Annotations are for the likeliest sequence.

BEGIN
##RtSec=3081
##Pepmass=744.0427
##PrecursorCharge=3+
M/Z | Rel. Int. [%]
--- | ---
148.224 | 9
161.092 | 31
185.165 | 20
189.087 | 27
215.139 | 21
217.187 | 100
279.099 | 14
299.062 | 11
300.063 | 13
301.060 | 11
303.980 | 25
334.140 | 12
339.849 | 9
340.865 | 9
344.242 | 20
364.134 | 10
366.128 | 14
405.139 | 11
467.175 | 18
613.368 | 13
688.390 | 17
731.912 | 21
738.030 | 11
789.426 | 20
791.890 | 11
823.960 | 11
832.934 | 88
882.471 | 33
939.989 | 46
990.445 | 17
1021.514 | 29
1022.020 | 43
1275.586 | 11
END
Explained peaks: 161.092 [a2], 189.087 [b2], 279.099 [internal YD], 334.140 [b3-H2O], 366.128 [internal SYD], 467.175 [b4], 613.368 [y5], 688.390 [y12^2], 731.912 [y13^2], 738.030 [p-H2O^3], 789.426 [y14^2], 832.934 [y15^2], 882.471 [y16^2], 939.989 [y17^2], 1021.514 [y18^2], 1022.020 [y18^2 iso1]
Interpretation: TSYDVSDSGQLEHVVVNRPK (prob. 90%)
Molecular formula: C95H152N28O34 | Calculated monoisotopic mass: 2229.1026 Da | Backbone bonds with an ion: 8 of 19 | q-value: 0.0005 | From protein: ATP-dependent 6-phosphofructokinase (pfkpa, A0AB32TIC1) | Residues: 811-830 | Organism: Danio rerio | Observed mass: 2229.106 Da | Residues whose order the peaks leave open: T1-S2, G9-V15, V16-K20

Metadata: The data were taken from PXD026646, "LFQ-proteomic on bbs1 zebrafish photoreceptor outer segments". Biological source: Danio rerio. Sample conditions: material: photoreceptor outer segments (retina); genotype: wild type sibling; time: adult, 5 months; extract: sucrose gradient enriched outer segments. The proteins were cleaved with trypsin. Note that the data were acquired on Q Exactive HF with HCD fragmentation.